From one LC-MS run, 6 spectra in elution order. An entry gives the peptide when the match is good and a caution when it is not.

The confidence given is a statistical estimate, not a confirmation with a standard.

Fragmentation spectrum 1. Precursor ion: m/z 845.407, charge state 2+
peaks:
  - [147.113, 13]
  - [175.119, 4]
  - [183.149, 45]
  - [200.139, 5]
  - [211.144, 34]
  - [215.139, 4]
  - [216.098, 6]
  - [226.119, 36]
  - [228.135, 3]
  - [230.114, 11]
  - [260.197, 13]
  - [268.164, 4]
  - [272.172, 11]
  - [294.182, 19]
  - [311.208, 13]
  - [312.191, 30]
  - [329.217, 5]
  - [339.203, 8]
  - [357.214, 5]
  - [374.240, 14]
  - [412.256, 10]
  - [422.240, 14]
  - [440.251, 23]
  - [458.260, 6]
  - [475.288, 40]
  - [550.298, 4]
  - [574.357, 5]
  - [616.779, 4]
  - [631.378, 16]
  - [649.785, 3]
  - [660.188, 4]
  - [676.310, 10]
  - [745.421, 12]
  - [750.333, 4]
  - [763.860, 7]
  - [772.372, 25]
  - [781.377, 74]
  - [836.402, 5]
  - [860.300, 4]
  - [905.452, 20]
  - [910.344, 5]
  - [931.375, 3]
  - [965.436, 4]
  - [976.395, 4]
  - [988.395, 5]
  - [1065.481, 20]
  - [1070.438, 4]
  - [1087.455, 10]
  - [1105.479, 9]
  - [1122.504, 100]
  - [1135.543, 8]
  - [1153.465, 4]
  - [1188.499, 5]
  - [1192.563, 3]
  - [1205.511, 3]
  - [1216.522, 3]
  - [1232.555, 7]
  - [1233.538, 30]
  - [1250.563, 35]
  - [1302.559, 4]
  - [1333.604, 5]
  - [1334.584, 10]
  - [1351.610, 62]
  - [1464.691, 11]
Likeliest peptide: GAPLTQGC(cam)C(cam)NGVTNLK
Match confidence: 0.99
Backbone bonds with an ion: 14 of 15
Order not fixed by the main ion series: G1-A2
Peak identities: 147.113 = y1, 183.149 = internal PL-CO, 200.139 = internal NL-CO, 211.144 = internal PL, 215.139 = internal LT, 216.098 = internal TN, 226.119 = b3, 228.135 = internal NL, 230.114 = internal TQ, 260.197 = y2, 294.182 = internal PLT-H2O, 311.208 = a4, 312.191 = internal PLT, 339.203 = b4, 357.214 = y3-NH3, 374.240 = y3, 412.256 = a5, 422.240 = b5-H2O, 440.251 = b5, 458.260 = y4-NH3, 475.288 = y4, 550.298 = b6-H2O, 574.357 = y5, 616.779 = y11-H2O(2+), 631.378 = y6, 676.310 = y12(2+), 745.421 = y7, 772.372 = y14-H2O(2+), 781.377 = y14(2+), 836.402 = precursor-H2O(2+), 905.452 = y8, 1065.481 = y9, 1105.479 = y10-NH3, 1122.504 = y10, 1232.555 = y11-H2O, 1233.538 = y11-NH3, 1250.563 = y11, 1333.604 = y12-H2O, 1334.584 = y12-NH3, 1351.610 = y12, 1464.691 = y13

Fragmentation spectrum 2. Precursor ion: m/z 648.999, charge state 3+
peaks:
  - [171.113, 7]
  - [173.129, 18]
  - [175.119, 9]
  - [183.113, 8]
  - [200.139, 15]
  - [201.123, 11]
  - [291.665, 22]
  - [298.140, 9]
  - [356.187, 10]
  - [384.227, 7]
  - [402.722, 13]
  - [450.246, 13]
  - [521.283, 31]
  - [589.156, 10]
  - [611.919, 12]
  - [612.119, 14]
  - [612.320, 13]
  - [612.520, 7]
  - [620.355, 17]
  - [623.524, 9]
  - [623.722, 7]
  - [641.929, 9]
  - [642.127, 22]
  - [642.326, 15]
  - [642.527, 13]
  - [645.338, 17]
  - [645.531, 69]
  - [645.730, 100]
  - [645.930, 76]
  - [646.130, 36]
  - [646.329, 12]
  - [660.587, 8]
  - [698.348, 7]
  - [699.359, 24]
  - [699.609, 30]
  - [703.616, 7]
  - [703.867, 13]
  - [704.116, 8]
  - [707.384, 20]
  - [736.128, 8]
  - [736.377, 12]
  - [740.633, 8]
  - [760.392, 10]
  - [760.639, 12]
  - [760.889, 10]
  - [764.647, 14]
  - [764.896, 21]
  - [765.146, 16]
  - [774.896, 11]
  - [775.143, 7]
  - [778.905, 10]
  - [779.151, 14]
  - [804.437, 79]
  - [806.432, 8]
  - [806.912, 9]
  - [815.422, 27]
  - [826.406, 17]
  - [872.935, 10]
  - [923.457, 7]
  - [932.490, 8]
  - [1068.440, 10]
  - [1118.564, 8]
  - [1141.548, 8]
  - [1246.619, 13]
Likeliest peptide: VTDPTGKGAGEQPSVAAFGR
Match confidence: 0.99
Backbone bonds with an ion: 12 of 19
Order not fixed by the main ion series: P4-K7, G8-A9, G10-E11, A17-G19
Peak identities: 173.129 = a2, 175.119 = y1, 183.113 = b2-H2O, 201.123 = b2, 298.140 = b3-H2O, 384.227 = internal PTGK, 402.722 = y8(2+), 450.246 = y4, 521.283 = y5, 620.355 = y6, 707.384 = y7, 804.437 = y8, 806.912 = y17-NH3(2+), 815.422 = y17(2+), 872.935 = y18(2+), 923.457 = y19(2+), 932.490 = y9, 1118.564 = y11, 1141.548 = b12, 1246.619 = y13

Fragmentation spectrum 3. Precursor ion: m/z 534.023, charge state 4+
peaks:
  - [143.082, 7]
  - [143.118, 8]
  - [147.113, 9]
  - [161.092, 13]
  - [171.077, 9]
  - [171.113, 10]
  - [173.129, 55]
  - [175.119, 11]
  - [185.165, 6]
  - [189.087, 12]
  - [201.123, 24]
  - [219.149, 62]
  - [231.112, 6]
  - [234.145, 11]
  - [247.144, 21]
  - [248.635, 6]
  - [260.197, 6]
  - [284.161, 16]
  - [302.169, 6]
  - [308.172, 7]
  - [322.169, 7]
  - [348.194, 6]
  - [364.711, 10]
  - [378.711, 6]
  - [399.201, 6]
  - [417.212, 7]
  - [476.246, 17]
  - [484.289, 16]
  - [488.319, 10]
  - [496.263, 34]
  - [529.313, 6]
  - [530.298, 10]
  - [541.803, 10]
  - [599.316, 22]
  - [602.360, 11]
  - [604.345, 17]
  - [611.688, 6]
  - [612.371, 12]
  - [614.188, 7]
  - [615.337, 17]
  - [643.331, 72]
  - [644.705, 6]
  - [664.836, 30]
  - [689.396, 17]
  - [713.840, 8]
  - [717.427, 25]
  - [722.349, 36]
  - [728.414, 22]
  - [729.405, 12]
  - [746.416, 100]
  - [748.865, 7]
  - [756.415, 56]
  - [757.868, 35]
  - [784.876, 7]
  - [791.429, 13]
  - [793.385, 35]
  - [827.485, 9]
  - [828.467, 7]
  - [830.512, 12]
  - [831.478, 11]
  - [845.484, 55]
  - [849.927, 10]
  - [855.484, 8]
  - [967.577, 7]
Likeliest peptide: FVTSLAADMDDHILKNQSK
Match confidence: 0.99
Backbone bonds with an ion: 16 of 18
Order not fixed by the main ion series: F1-V2, N16-Q17
Peak identities: 147.113 = y1, 219.149 = a2, 234.145 = y2, 247.144 = b2, 284.161 = internal TSL-H2O, 302.169 = internal TSL, 348.194 = b3, 417.212 = b4-H2O, 476.246 = y4, 484.289 = y8(2+), 530.298 = b5-H2O, 541.803 = y9(2+), 599.316 = y10(2+), 604.345 = y5, 664.836 = y11(2+), 713.840 = y12-NH3(2+), 717.427 = y6, 722.349 = y12(2+), 748.865 = y13-H2O(2+), 757.868 = y13(2+), 784.876 = y14-NH3(2+), 793.385 = y14(2+), 830.512 = y7, 849.927 = y15(2+), 967.577 = y8
Another precursor seems to contribute: NRPQFLVGSNSLLR, charge 3, m/z 534.30; its peaks: 175.119 = y1, 488.319 = y4, 496.263 = b4, 602.360 = y5, 643.331 = b5, 689.396 = y6, 746.416 = y7, 756.415 = b6, 845.484 = y8, 855.484 = b7

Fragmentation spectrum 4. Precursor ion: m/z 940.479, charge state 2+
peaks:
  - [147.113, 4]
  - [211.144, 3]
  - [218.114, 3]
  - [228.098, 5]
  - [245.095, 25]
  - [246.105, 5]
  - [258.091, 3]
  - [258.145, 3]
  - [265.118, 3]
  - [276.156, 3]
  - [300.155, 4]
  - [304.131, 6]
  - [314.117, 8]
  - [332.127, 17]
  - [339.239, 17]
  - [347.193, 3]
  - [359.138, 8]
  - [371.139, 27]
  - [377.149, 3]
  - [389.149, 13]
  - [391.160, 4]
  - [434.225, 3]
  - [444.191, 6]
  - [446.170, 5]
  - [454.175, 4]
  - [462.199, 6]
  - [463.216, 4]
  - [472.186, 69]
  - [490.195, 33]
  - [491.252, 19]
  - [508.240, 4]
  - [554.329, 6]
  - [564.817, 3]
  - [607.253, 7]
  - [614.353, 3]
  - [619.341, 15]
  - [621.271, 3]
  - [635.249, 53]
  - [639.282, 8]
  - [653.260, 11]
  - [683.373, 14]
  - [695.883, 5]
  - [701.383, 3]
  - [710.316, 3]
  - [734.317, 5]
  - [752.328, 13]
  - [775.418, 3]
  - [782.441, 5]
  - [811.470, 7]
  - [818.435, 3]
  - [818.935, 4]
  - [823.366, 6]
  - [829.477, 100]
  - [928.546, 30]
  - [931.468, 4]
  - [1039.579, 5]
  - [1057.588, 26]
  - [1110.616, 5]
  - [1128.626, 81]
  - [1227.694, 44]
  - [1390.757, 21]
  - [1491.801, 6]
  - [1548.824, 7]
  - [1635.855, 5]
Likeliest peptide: (ac)-AMSGTYVAEVPLKGSAEK
Match confidence: 0.99
Backbone bonds with an ion: 14 of 17
Order not fixed by the main ion series: A1-M2, P11-L12, K13-G14
Peak identities: 147.113 = y1, 211.144 = internal PL, 245.095 = b2, 258.145 = y2-H2O, 265.118 = internal TY, 276.156 = y2, 300.155 = internal VAE, 304.131 = a3, 314.117 = b3-H2O, 332.127 = b3, 339.239 = internal PLK, 347.193 = y3, 371.139 = b4-H2O, 377.149 = internal MSGT, 389.149 = b4, 434.225 = y4, 462.199 = a5, 463.216 = internal YVAE, 472.186 = b5-H2O, 490.195 = b5, 554.329 = internal PLKGSA, 564.817 = y11(2+), 614.353 = y12(2+), 619.341 = y6, 635.249 = b6-H2O, 653.260 = b6, 695.883 = y13(2+), 734.317 = b7-H2O, 752.328 = b7, 811.470 = y8-H2O, 818.435 = y16(2+), 818.935 = y16(2+) 13C, 823.366 = b8, 829.477 = y8, 928.546 = y9, 931.468 = precursor-H2O(2+), 1039.579 = y10-H2O, 1057.588 = y10, 1110.616 = y11-H2O, 1128.626 = y11, 1227.694 = y12, 1390.757 = y13, 1491.801 = y14, 1548.824 = y15, 1635.855 = y16

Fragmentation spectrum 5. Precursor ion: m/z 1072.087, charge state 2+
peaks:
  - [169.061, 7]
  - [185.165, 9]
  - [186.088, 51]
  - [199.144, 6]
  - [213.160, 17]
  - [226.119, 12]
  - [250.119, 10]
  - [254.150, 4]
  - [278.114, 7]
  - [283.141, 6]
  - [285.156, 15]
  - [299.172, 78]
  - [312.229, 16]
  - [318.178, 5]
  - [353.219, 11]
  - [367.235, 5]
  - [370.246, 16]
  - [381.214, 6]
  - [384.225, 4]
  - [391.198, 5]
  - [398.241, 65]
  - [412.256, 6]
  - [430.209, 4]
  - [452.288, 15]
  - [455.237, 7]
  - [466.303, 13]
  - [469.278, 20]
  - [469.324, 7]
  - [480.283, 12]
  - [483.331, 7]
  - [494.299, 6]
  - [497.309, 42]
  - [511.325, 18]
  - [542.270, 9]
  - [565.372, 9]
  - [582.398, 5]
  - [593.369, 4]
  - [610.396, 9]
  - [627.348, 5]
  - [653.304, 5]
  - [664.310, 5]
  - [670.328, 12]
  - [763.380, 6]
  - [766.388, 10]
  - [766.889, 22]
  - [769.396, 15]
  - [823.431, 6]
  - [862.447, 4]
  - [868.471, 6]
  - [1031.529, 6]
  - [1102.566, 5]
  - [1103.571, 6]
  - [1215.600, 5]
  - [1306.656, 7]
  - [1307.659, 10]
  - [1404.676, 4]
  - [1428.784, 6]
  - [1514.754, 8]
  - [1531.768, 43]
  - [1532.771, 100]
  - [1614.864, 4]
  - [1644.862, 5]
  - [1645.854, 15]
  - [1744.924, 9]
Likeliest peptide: TALDKWGTIDVVVNNAGITR
Match confidence: 0.60
Peak identities: 542.270 = b10-H2O(2+), 627.348 = y12-NH3(2+), 1428.784 = y14, 1614.864 = y15
Another precursor seems to contribute: GQLVVIPQGFAYVVQSHGNK, charge 2, m/z 1071.08; its peaks: 186.088 = b2, 299.172 = b3, 318.178 = y3, 398.241 = b4, 455.237 = y4, 497.309 = b5, 610.396 = b6, 670.328 = y6, 769.396 = y7, 1031.529 = y9, 1102.566 = y10, 1306.656 = y12, 1531.768 = y14

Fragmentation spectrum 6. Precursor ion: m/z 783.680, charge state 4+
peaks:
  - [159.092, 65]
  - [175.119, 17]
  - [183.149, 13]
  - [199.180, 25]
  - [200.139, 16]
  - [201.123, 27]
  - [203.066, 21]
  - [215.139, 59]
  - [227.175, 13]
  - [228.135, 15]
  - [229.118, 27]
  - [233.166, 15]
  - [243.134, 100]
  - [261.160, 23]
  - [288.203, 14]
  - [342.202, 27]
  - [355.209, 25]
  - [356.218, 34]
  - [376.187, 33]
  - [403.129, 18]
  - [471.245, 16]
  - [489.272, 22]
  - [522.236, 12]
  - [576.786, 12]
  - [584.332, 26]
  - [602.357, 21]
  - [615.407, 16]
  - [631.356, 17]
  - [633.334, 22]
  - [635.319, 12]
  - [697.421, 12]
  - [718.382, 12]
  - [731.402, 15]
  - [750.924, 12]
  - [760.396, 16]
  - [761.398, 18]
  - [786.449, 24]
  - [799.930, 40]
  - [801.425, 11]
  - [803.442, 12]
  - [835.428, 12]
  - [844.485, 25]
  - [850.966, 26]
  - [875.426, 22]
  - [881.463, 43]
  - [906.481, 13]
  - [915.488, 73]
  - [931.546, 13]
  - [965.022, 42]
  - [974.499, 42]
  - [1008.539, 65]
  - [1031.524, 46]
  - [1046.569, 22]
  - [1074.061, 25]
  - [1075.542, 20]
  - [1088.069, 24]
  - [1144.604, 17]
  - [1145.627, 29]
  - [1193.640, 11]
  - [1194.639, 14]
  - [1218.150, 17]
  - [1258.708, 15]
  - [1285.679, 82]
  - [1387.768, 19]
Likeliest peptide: LEIIDIFLINWYGGAKPITVDEYLHAK
Match confidence: 0.99
Backbone bonds with an ion: 16 of 26
Order not fixed by the main ion series: L1-E2, I4-D5, N10-W11, G13-K16, P17-I18, Y23-L24, H25-K27
Peak identities: 159.092 = imm(W), 199.180 = internal II-CO, 200.139 = y2-H2O, 201.123 = y2-NH3, 215.139 = a2, 227.175 = internal II, 228.135 = internal IN, 229.118 = internal ID, 233.166 = internal IF-CO, 243.134 = b2, 261.160 = internal IF, 342.202 = internal IID, 355.209 = y3, 356.218 = b3, 376.187 = internal DIF, 471.245 = internal EIID, 489.272 = internal IDIF, 584.332 = b5, 631.356 = y5, 760.396 = y6, 799.930 = y15(2+), 844.485 = b7, 875.426 = y7, 881.463 = y16(2+), 915.488 = b16-NH3(2+), 974.499 = y8, 1031.524 = y18(2+), 1075.542 = y9, 1088.069 = y19(2+), 1144.604 = y20(2+), 1218.150 = y21(2+), 1285.679 = y11
Another precursor seems to contribute: SDMSVEEAIELVDKC(cam)ILEIR, charge 3, m/z 783.73; its peaks: 175.119 = y1, 203.066 = b2, 288.203 = y2, 803.442 = y6, 931.546 = y7, 1046.569 = y8, 1387.768 = y11

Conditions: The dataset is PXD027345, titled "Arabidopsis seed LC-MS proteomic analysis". Organism(s): Arabidopsis thaliana. Sample details: strain: Columbia-0; material: germinating seeds; genotype: wild type; extract: total protein, chloroform/methanol precipitation, tryptic digest. The proteins had been digested by trypsin. These are HCD spectra acquired on Q Exactive HF.